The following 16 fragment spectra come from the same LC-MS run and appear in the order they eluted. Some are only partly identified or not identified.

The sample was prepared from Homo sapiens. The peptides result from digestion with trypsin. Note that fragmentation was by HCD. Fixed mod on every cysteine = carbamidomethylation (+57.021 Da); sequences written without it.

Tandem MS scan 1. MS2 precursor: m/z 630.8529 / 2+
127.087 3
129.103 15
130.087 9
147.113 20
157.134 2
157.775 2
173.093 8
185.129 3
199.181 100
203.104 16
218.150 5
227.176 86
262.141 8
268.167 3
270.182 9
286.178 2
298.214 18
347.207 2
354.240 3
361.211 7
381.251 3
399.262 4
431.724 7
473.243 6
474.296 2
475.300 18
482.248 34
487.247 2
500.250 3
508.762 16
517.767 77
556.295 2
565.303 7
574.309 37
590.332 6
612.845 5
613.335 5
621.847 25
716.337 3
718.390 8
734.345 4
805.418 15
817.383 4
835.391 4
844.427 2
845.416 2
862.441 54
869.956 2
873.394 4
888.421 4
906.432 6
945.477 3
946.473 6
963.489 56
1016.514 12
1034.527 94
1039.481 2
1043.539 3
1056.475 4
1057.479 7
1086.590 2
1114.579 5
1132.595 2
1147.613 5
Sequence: LLATGSQDRTAK [99%]
Modifications: none
Mass error: +6.2 ppm
Bond coverage: 10 of 11
Protein: Transducin beta-like protein 3 (TBL3, Q12788)
Location: 493-504
Fragment assignments: 129.103 y1-H2O, 130.087 y1-NH3, 147.113 y1, 157.134 LA-CO internal, 173.093 AT internal, 185.129 LA internal, 199.181 a2, 218.150 y2, 227.176 b2, 268.167 LAT-H2O internal, 286.178 LAT internal, 298.214 b3, 381.251 b4-H2O, 399.262 b4, 431.724 y8²⁺, 473.243 y9-H2O²⁺, 475.300 y4, 482.248 y9²⁺, 508.762 y10-H2O²⁺, 517.767 y10²⁺, 565.303 y11-H2O²⁺, 574.309 y11²⁺, 590.332 y5, 621.847 prec-H2O²⁺, 718.390 y6, 805.418 y7, 844.427 y8-H2O, 845.416 y8-NH3, 862.441 y8, 945.477 y9-H2O, 963.489 y9, 1016.514 y10-H2O, 1034.527 y10, 1147.613 y11

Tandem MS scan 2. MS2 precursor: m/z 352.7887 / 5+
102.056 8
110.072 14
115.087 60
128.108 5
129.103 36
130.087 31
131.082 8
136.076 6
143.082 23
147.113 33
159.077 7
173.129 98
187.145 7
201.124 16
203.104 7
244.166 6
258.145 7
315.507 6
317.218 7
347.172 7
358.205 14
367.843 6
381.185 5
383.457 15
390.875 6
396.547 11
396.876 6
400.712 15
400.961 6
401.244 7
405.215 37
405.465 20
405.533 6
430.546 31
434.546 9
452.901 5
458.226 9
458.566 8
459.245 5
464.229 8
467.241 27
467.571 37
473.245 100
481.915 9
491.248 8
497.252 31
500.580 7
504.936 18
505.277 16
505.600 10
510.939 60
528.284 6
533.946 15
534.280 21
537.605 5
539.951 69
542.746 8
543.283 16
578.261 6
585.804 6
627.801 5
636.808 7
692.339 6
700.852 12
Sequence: AASLTEDRDRGRDAVK [98%]
Modifications: none
Mass error: +5.6 ppm
Bond coverage: 8 of 15
Protein: Eukaryotic translation initiation factor 4 gamma 1 (EIF4G1, Q04637)
Location: 1207-1222
Fragment assignments: 102.056 immonium E, 115.087 a2, 129.103 y1-H2O, 130.087 y1-NH3, 143.082 b2, 147.113 y1, 317.218 y3, 358.205 y9³⁺, 396.547 y10³⁺, 401.244 y7²⁺, 473.245 y12³⁺, 510.939 y13³⁺, 539.951 y14³⁺, 585.804 y10-NH3²⁺, 700.852 y12-NH3²⁺

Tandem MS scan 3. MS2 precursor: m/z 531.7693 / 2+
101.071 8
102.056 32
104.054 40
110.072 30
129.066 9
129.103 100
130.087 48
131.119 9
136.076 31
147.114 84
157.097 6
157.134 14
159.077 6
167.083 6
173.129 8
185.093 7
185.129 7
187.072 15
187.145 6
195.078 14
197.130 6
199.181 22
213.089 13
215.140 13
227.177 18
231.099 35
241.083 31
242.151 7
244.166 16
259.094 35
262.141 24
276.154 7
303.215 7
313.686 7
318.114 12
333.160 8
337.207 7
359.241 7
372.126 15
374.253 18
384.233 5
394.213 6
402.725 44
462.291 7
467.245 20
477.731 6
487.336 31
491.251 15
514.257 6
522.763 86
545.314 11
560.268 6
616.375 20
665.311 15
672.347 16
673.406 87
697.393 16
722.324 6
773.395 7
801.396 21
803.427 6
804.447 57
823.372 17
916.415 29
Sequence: EEMGELARK [99%]
Modifications: none
Mass error: +6.1 ppm
Bond coverage: 8 of 8
Protein: Unconventional myosin-XVIIIa (MYO18A, Q92614)
Location: 1885-1893
Fragment assignments: 102.056 a1, 104.054 immonium M, 129.103 y1-H2O, 130.087 y1-NH3, 147.114 y1, 157.134 LA-CO internal, 159.077 GE-CO internal, 185.129 LA internal, 187.072 GE internal, 231.099 a2, 241.083 b2-H2O, 244.166 y4²⁺, 259.094 b2, 303.215 y2, 318.114 EMG internal, 337.207 y6²⁺, 372.126 b3-H2O, 374.253 y3, 394.213 y7-NH3²⁺, 402.725 y7²⁺, 467.245 y8²⁺, 487.336 y4, 522.763 prec-H2O²⁺, 616.375 y5, 673.406 y6, 804.447 y7, 916.415 b8

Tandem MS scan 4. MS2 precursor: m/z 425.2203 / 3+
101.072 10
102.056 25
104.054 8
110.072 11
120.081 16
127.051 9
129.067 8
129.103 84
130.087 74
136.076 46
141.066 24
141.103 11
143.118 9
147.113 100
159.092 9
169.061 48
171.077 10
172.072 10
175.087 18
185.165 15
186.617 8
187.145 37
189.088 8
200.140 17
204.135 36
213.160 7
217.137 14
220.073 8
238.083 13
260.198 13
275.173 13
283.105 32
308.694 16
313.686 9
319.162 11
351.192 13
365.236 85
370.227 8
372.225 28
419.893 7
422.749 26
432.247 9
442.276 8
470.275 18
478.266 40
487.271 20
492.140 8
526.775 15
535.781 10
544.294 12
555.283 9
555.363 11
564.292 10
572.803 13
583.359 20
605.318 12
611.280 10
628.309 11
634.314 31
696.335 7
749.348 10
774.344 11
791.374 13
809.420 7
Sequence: EGNEDIREAIK [99%]
Modifications: none
Mass error: +6.3 ppm
Bond coverage: 8 of 10
Protein: Syntaxin-18 (STX18, Q9P2W9)
Location: 297-307
Fragment assignments: 102.056 a1, 129.103 y1-H2O, 130.087 y1-NH3, 147.113 y1, 169.061 b2-H2O, 172.072 GN internal, 260.198 y2, 283.105 b3-H2O, 308.694 y5²⁺, 365.236 y6²⁺, 422.749 y7²⁺, 470.275 IREA internal, 478.266 y8-H2O²⁺, 487.271 y8²⁺, 535.781 y9-NH3²⁺, 544.294 y9²⁺, 564.292 y10-NH3²⁺, 572.803 y10²⁺

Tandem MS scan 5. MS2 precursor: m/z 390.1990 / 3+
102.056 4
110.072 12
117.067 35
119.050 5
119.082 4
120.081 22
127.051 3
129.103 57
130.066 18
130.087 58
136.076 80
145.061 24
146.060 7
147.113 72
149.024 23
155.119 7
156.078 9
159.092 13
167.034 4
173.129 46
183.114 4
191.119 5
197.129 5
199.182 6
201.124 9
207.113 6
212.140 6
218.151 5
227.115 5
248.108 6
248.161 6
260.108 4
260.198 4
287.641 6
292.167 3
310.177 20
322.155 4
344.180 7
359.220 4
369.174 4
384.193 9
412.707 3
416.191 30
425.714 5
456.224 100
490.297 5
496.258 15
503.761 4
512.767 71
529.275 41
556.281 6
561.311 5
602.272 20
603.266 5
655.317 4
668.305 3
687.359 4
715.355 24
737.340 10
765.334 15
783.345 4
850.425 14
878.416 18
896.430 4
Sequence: GSLSRGDWYK [99%]
Modifications: none
Mass error: +6.7 ppm
Bond coverage: 8 of 9
Protein: NADH dehydrogenase [ubiquinone] flavoprotein 1, mitochondrial (NDUFV1, P49821)
Location: 55-64
Fragment assignments: 117.067 a2, 127.051 b2-H2O, 129.103 y1-H2O, 130.087 y1-NH3, 136.076 immonium Y, 145.061 b2, 147.113 y1, 159.092 immonium W, 173.129 SL-CO internal, 183.114 SL-H2O internal, 201.124 SL internal, 292.167 y2-H2O, 310.177 y2, 384.193 prec-H2O³⁺, 412.707 y6²⁺, 416.191 SRGD internal, 456.224 y7²⁺, 496.258 y3, 503.761 y8-H2O²⁺, 512.767 y8²⁺, 556.281 y9²⁺, 655.317 b7-H2O, 668.305 y5

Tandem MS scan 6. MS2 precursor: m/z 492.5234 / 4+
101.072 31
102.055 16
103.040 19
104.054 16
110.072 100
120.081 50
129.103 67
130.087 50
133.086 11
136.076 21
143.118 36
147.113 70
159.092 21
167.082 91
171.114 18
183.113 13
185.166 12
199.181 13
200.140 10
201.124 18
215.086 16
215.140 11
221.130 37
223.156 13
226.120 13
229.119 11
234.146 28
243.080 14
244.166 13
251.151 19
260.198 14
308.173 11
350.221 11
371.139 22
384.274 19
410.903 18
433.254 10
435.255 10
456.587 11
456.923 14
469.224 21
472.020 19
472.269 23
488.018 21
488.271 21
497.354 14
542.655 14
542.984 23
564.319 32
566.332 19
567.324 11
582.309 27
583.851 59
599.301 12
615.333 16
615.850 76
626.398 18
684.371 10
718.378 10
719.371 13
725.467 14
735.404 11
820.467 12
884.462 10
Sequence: QMQVLHPAARM[Oxidation]LVELSK [90%]
Modifications: oxidation on M11
Mass error: +7.8 ppm
Bond coverage: 5 of 16
Protein: T-complex protein 1 subunit delta (CCT4, P50991)
Location: 80-96
Fragment assignments: 101.072 a1, 102.055 immonium E, 104.054 immonium M, 110.072 immonium H, 129.103 y1-H2O, 130.087 y1-NH3, 147.113 y1, 234.146 y2, 243.080 b2-NH3, 350.221 VLH internal, 371.139 b3-NH3, 410.903 y11³⁺, 456.587 y12³⁺, 456.923 y12³⁺ 13C, 469.224 b4-H2O, 488.018 prec-H2O⁴⁺, 488.271 prec-H2O⁴⁺ 13C, 567.324 y10²⁺, 582.309 b5-H2O, 583.851 y11-CH4SO²⁺, 615.850 y11²⁺, 719.371 b6-H2O

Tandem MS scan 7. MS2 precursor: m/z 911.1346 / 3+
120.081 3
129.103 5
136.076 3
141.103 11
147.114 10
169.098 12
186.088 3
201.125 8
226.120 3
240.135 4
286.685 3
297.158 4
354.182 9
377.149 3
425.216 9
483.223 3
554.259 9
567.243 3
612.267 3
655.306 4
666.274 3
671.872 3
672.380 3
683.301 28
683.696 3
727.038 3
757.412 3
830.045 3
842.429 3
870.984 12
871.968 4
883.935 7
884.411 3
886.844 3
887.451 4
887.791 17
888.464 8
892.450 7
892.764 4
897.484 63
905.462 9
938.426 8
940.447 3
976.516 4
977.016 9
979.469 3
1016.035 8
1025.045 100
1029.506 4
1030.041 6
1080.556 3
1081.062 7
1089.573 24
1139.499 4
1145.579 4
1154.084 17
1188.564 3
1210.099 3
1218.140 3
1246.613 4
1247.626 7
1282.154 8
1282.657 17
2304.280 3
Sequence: APAGQEEPGTPPSSPLSAEQLDRIQR [90%]
Modifications: none
Mass error: +9.0 ppm
Bond coverage: 10 of 25
Protein: Uracil-DNA glycosylase (UNG, P13051)
Location: 51-76
Fragment assignments: 141.103 a2, 169.098 b2, 186.088 GQ internal, 201.125 LS internal, 226.120 PAG internal, 240.135 b3, 286.685 y4²⁺, 297.158 b4, 354.182 PAGQ internal, 425.216 b5, 483.223 PAGQE internal, 554.259 b6, 612.267 PAGQEE internal, 655.306 a7, 666.274 b7-NH3, 683.301 b7, 887.451 y25³⁺, 897.484 y16²⁺, 905.462 prec-NH3³⁺, 938.426 b10, 976.516 y18²⁺, 977.016 y18²⁺ 13C, 1016.035 y19-H2O²⁺, 1025.045 y19²⁺, 1080.556 y20-H2O²⁺, 1081.062 y20-NH3²⁺, 1089.573 y20²⁺, 1145.579 y21-NH3²⁺, 1154.084 y21²⁺, 1246.613 y23²⁺, 1282.154 y24²⁺, 1282.657 y24²⁺ 13C

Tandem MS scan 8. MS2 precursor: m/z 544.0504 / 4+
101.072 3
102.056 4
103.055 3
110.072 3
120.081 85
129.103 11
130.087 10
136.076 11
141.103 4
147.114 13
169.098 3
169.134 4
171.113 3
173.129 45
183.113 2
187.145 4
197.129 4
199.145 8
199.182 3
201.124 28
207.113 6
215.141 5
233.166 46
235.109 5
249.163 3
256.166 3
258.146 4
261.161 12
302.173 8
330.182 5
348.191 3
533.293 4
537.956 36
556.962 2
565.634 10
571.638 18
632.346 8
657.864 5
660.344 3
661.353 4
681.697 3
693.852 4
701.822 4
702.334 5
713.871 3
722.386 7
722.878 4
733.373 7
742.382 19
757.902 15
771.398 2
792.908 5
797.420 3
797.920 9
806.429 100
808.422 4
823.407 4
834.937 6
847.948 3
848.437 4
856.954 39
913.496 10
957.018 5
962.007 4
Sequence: LFSLTPAEVEQRREQLEK [90%]
Modifications: none
Mass error: +8.6 ppm
Bond coverage: 8 of 17
Protein: Sorting nexin-17 (SNX17, Q15036)
Location: 64-81
Fragment assignments: 101.072 immonium Q, 102.056 immonium E, 120.081 immonium F, 129.103 y1-H2O, 130.087 y1-NH3, 141.103 PA-CO internal, 147.114 y1, 169.098 PA internal, 173.129 SL-CO internal, 183.113 SL-H2O internal, 187.145 LT-CO internal, 197.129 LT-H2O internal, 201.124 SL internal, 207.113 FS-CO internal, 215.141 LT internal, 233.166 a2, 235.109 FS internal, 258.146 y2-H2O, 261.161 b2, 302.173 SLT internal, 330.182 b3-H2O, 348.191 b3, 537.956 y13³⁺, 571.638 y14³⁺, 657.864 y10²⁺, 713.871 y11-NH3²⁺, 722.386 y11²⁺, 757.902 y12²⁺, 797.420 y13-H2O²⁺, 797.920 y13-NH3²⁺, 806.429 y13²⁺, 847.948 y14-H2O²⁺, 848.437 y14-NH3²⁺, 856.954 y14²⁺, 913.496 y15²⁺, 957.018 y16²⁺

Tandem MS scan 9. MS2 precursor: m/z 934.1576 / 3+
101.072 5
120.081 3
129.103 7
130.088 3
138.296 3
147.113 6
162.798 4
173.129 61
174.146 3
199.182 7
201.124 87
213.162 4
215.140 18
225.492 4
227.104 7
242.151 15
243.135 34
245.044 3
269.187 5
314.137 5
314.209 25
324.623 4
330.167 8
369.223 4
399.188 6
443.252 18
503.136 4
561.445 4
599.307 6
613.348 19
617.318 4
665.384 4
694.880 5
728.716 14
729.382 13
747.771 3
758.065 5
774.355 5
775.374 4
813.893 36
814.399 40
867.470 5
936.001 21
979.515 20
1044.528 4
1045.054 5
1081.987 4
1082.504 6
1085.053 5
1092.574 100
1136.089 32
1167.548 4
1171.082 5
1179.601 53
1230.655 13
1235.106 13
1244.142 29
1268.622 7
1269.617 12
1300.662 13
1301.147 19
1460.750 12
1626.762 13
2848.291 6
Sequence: TVIESSPESPVTITEPYRTLSGHTAK [90%]
Modifications: none
Mass error: +7.8 ppm
Bond coverage: 11 of 25
Protein: Gem-associated protein 5 (GEMIN5, Q8TEQ6)
Location: 616-641
Fragment assignments: 129.103 y1-H2O, 130.088 y1-NH3, 147.113 y1, 173.129 a2, 201.124 b2, 215.140 TI internal, 227.104 PE internal, 243.135 IE internal, 314.137 SPE internal, 314.209 b3, 330.167 IES internal, 443.252 b4, 599.307 b6-H2O, 617.318 b6, 936.001 y17²⁺, 979.515 y18²⁺, 1044.528 b19²⁺, 1092.574 y20²⁺, 1136.089 y21²⁺, 1171.082 y22-NH3²⁺, 1179.601 y22²⁺, 1230.655 y11, 1235.106 y23-H2O²⁺, 1244.142 y23²⁺, 1300.662 y24²⁺, 1460.750 y13

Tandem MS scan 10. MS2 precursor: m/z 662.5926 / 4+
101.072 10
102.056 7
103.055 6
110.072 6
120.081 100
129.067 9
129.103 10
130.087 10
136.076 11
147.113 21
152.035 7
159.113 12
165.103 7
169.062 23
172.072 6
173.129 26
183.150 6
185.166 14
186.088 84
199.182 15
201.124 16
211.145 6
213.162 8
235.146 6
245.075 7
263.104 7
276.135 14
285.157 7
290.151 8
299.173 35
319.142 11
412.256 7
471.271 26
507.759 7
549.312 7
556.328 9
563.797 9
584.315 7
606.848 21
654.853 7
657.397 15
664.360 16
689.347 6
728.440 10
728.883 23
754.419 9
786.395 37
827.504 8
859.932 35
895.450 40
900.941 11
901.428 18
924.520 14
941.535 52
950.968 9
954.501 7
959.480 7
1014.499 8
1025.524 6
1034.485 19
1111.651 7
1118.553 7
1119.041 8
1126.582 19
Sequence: GQIIGNFQAFDEDTGLPAHARYVK [99%]
Modifications: none
Mass error: +8.4 ppm
Bond coverage: 13 of 23
Protein: Desmoglein-2 (DSG2, Q14126)
Location: 407-430
Fragment assignments: 101.072 immonium Q, 102.056 immonium E, 110.072 immonium H, 120.081 immonium F, 129.103 y1-H2O, 130.087 y1-NH3, 136.076 immonium Y, 147.113 y1, 169.062 b2-NH3, 172.072 GN internal, 183.150 LP-CO internal, 186.088 b2, 211.145 LP internal, 245.075 DE internal, 263.104 FD internal, 276.135 FQ internal, 285.157 IGN internal, 299.173 b3, 319.142 GNF internal, 412.256 b4, 471.271 y8²⁺, 556.328 y10²⁺, 606.848 y11²⁺, 664.360 y12²⁺, 728.883 y13²⁺, 786.395 y14²⁺, 859.932 y15²⁺, 895.450 y16²⁺, 941.535 y8, 950.968 y17-NH3²⁺, 959.480 y17²⁺, 1111.651 y10, 1118.553 y20²⁺

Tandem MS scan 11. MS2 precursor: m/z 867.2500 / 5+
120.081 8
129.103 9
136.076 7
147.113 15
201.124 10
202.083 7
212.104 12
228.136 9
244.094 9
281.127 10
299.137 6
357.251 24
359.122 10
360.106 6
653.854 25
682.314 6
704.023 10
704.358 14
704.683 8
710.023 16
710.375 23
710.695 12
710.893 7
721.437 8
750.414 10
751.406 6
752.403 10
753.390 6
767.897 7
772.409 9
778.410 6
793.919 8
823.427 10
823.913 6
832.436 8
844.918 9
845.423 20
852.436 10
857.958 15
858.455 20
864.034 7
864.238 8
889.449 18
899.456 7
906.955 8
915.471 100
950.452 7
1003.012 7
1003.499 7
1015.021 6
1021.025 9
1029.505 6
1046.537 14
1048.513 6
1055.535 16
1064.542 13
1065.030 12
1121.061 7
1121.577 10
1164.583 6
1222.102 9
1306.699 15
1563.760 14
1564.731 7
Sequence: IAAGDRLRGQYQGLSQDPNSLSNLDQDLPNNM[Oxidation]IHQVPIK [90%]
Modifications: oxidation on M32
Mass error: +9.7 ppm
Bond coverage: 14 of 38
Protein: UDP-glucose:glycoprotein glucosyltransferase 1 (UGGT1, Q9NYU2)
Location: 1428-1466
Fragment assignments: 129.103 y1-H2O, 136.076 immonium Y, 147.113 y1, 201.124 LS internal, 202.083 NS internal, 212.104 PN internal, 228.136 NL internal, 244.094 QD internal, 281.127 PNS-H2O internal, 299.137 PNS internal, 357.251 y3, 359.122 DQD internal, 653.854 y11²⁺, 710.023 b20³⁺, 721.437 y6, 750.414 b14²⁺, 767.897 y13²⁺, 793.919 b15²⁺, 823.427 y14-NH3²⁺, 852.436 b24³⁺, 857.958 b16²⁺, 858.455 b16²⁺ 13C, 889.449 y15²⁺, 906.955 b17-NH3²⁺, 915.471 b17²⁺, 1003.012 y17²⁺, 1021.025 b19²⁺, 1046.537 y18²⁺, 1055.535 b20-H2O²⁺, 1064.542 b20²⁺, 1121.061 b21²⁺, 1164.583 b22²⁺, 1306.699 y11

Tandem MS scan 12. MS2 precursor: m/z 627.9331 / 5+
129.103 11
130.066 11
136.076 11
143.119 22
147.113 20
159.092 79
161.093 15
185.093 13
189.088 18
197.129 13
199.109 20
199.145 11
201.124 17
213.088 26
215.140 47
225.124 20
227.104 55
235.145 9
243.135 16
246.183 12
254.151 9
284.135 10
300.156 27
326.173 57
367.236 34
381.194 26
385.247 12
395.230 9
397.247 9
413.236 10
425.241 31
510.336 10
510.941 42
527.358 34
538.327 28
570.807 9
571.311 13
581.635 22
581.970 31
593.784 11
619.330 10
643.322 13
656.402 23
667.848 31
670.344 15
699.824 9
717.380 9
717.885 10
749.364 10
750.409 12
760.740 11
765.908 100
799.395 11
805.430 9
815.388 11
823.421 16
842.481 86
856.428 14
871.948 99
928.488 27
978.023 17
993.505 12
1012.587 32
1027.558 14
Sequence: TSLSSPPWPEVVLPDPVEETRHHAEVVK [90%]
Modifications: none
Mass error: +8.1 ppm
Bond coverage: 13 of 27
Protein: Large ribosomal subunit protein bL21m (MRPL21, Q7Z2W9)
Location: 54-81
Fragment assignments: 129.103 y1-H2O, 147.113 y1, 159.092 immonium W, 161.093 a2, 189.088 b2, 246.183 y2, 300.156 AEV internal, 326.173 PEV internal, 381.194 PPW internal, 425.241 PEVV internal, 510.941 y13³⁺, 538.327 PEVVL internal, 581.635 y15³⁺, 581.970 y15³⁺ 13C, 619.330 y16³⁺, 667.848 y11²⁺, 670.344 b7, 717.380 y12²⁺, 717.885 y12²⁺ 13C, 760.740 y20³⁺, 765.908 y13²⁺, 823.421 y14²⁺, 856.428 b8, 871.948 y15²⁺, 928.488 y16²⁺, 978.023 y17²⁺, 1027.558 y18²⁺

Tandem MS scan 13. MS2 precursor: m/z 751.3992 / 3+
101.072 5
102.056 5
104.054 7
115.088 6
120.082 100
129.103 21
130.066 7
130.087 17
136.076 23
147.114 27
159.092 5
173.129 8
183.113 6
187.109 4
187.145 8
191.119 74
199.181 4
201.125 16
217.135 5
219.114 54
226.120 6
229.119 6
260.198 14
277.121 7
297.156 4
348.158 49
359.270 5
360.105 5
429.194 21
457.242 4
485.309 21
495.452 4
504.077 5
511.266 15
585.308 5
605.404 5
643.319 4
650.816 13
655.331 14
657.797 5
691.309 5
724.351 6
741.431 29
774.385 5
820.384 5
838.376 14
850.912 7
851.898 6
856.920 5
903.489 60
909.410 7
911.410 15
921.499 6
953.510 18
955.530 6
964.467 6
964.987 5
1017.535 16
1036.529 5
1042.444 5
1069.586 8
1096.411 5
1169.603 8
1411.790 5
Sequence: AFEVPARANFLN[Deamidated]SNDVFVLK [75%] / AFEVPARANFLNSN[Deamidated]DVFVLK [5%] / AFEVPARAN[Deamidated]FLNSNDVFVLK [5%]
Positional isomers that this scan does not fully resolve.
Protein: Villin-1 (VIL1, P09327)
Location: 530-549
Fragment assignments for the first candidate: 102.056 immonium E, 120.082 immonium F, 129.103 y1-H2O, 130.087 y1-NH3, 147.114 y1, 191.119 a2, 201.125 EV-CO internal, 219.114 b2, 229.119 EV internal, 260.198 y2, 277.121 FE internal, 348.158 b3, 359.270 y3, 605.404 y5, 903.489 y16²⁺, 921.499 y8, 1017.535 y18²⁺, 1036.529 y9

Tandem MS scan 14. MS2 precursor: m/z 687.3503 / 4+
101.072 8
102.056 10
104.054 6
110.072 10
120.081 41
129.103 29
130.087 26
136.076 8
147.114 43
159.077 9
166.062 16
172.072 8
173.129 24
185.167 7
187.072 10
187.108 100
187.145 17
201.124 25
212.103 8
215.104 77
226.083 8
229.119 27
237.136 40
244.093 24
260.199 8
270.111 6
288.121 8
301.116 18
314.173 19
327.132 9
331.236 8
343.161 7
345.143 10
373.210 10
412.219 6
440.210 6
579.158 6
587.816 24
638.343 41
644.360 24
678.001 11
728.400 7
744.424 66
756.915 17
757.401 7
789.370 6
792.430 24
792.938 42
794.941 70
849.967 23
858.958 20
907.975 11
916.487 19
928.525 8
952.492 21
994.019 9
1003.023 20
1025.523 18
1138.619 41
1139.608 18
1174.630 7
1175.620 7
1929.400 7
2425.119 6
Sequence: DVVENGETADQTLSLMEQLRGEALK [90%]
Modifications: none
Mass error: +8.4 ppm
Bond coverage: 10 of 24
Protein: Glutamine--tRNA ligase (QARS1, P47897)
Location: 206-230
Fragment assignments: 101.072 immonium Q, 102.056 immonium E, 104.054 immonium M, 129.103 y1-H2O, 130.087 y1-NH3, 147.114 y1, 159.077 GE-CO internal, 172.072 NG internal, 173.129 LS-CO internal, 187.072 GE internal, 187.108 a2, 201.124 LS internal, 215.104 b2, 226.083 EN-H2O internal, 229.119 VE internal, 244.093 EN internal, 260.199 y2, 270.111 GET-H2O internal, 288.121 GET internal, 301.116 ENG internal, 314.173 b3, 327.132 DQT-H2O internal, 331.236 y3, 343.161 VEN internal, 345.143 DQT internal, 587.816 y10²⁺, 644.360 y11²⁺, 744.424 y13²⁺, 794.941 y14²⁺, 849.967 y15-H2O²⁺, 907.975 y16-NH3²⁺, 916.487 y16²⁺, 994.019 y18-NH3²⁺, 1174.630 y10

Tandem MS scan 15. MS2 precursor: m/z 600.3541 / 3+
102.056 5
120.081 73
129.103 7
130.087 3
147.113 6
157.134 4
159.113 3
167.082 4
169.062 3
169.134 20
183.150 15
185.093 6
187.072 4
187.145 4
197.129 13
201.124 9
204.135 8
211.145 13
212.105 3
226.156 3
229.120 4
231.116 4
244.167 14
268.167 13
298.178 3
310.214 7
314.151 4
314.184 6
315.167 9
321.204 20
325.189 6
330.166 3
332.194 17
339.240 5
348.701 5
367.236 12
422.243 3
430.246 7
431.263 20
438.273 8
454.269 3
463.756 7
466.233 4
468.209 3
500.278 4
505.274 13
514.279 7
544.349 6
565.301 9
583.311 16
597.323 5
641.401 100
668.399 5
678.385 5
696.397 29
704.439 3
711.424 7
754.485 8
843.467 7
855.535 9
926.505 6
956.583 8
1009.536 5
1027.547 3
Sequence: PVAVSELFTTLPIVQGK [99%]
Modifications: none
Mass error: +9.1 ppm
Bond coverage: 15 of 16
Protein: Ribonuclease P protein subunit p30 (RPP30, P78346)
Location: 51-67
Fragment assignments: 102.056 immonium E, 120.081 immonium F, 129.103 y1-H2O, 130.087 y1-NH3, 147.113 y1, 169.134 a2, 183.150 LP-CO internal, 197.129 b2, 204.135 y2, 211.145 LP internal, 268.167 b3, 310.214 PIV internal, 314.184 y3-H2O, 315.167 y3-NH3, 321.204 y6²⁺, 330.166 SEL internal, 332.194 y3, 339.240 a4, 367.236 b4, 431.263 y4, 438.273 PIVQ internal, 454.269 b5, 544.349 y5, 565.301 b6-H2O, 583.311 b6, 641.401 y6, 668.399 a7, 678.385 b7-H2O, 696.397 b7, 754.485 y7, 843.467 b8, 855.535 y8, 926.505 b9-H2O, 956.583 y9, 1027.547 b10-H2O

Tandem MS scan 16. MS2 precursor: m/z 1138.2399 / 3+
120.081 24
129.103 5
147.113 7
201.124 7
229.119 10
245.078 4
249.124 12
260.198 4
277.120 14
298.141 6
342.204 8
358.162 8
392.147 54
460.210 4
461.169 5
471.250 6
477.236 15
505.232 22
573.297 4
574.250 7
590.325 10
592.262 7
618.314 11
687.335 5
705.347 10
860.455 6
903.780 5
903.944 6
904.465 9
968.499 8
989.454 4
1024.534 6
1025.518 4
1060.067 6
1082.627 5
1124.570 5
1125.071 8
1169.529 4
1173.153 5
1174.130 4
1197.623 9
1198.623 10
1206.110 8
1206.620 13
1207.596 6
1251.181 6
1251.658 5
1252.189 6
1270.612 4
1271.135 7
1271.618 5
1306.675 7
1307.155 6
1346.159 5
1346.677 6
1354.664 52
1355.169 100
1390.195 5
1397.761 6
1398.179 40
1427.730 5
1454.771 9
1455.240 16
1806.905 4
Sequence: FEDLLSPAEYEALQSPSEAFRNVTSEEILK [90%]
Modifications: none
Mass error: +7.5 ppm
Bond coverage: 14 of 29
Protein: DNA-directed RNA polymerase I subunit RPA49 (POLR1E, Q9GZS1)
Location: 216-245
Fragment assignments: 120.081 immonium F, 129.103 y1-H2O, 147.113 y1, 201.124 LS internal, 229.119 DL internal, 245.078 ED internal, 249.124 a2, 260.198 y2, 277.120 b2, 298.141 PAE internal, 342.204 DLL internal, 358.162 EDL internal, 392.147 b3, 477.236 a4, 505.232 b4, 618.314 b5, 687.335 b6-H2O, 705.347 b6, 860.455 y15²⁺, 1024.534 y18²⁺, 1060.067 y19²⁺, 1124.570 y20²⁺, 1125.071 y20²⁺ 13C, 1206.110 y21²⁺, 1206.620 y21²⁺ 13C, 1270.612 y22²⁺, 1346.159 y24-NH3²⁺, 1354.664 y24²⁺, 1355.169 y24²⁺ 13C, 1398.179 y25²⁺, 1806.905 y16